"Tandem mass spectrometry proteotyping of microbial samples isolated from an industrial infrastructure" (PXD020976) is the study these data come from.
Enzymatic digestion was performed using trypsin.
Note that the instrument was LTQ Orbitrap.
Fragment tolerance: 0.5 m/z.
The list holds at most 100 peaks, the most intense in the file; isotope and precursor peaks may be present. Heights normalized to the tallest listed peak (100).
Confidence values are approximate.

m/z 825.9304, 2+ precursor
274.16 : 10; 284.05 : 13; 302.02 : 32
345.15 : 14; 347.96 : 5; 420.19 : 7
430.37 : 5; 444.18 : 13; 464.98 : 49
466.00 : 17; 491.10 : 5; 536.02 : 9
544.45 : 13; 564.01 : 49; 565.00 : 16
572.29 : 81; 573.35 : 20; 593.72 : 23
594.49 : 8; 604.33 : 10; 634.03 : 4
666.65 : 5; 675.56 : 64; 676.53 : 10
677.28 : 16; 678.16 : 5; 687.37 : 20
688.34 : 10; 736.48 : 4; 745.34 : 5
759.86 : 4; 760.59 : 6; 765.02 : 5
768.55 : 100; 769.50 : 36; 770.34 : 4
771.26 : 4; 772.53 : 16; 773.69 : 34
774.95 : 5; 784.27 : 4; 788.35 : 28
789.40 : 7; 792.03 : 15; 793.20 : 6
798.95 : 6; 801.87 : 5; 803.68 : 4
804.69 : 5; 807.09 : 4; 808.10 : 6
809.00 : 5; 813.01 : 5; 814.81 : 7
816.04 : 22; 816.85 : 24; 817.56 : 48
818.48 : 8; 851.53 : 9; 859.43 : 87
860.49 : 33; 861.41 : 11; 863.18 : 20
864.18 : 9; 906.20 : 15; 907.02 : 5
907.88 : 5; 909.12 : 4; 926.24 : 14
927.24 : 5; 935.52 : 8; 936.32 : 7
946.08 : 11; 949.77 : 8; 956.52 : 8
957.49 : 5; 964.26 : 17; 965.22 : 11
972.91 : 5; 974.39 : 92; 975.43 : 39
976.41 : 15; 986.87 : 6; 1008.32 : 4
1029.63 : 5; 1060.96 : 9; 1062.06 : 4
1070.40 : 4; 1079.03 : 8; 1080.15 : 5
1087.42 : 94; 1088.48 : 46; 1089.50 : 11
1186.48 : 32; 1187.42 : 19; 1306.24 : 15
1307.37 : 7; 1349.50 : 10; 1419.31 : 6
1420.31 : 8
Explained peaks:
345.15: y3 +LGR
444.18: y4 +V
572.29: y5 +K
687.37: y6 +D
788.35: y7 +T
859.43: y8 +A
974.39: y9 +D
1087.42: y10 +I
544.45: y10++
1186.48: y11 +V
593.72: y11++
1349.50: y12 +Y
675.56: y12++
768.55: y13++ +W
302.02: b2 +DW
464.98: b3 +Y
564.01: b4 +V
677.28: b5 +I
792.03: b6 +D
863.18: b7 +A
964.26: b8 +T
604.33: b10++ +DK
771.26: y7-NH3
1070.40: y10-NH3
284.05: b2-H2O
274.16: a2
536.02: a4
816.85: prec-H2O++
466.00: b3 iso1
565.00: b4 iso1
573.35: y5 iso1
678.16: b5 iso1
688.34: y6 iso1
789.40: y7 iso1
793.20: b6 iso1
860.49: y8 iso1
864.18: b7 iso1
965.22: b8 iso1
975.43: y9 iso1
1088.48: y10 iso1
1187.42: y11 iso1
Leading candidate: DWYVIDATDKVLGR (prob. 99%)
Modified residues: none | Elemental formula: C75H115N19O23 | Monoisotopic mass: 1649.8413 Da | Precursor mass error: +3.0 ppm | From protein: Large ribosomal subunit protein uL13 (rplM, B2UFK1) | Position in protein: 14-27 | Precursor neutral mass: 1649.846 Da | Order not fixed by the main ion series: L12-R14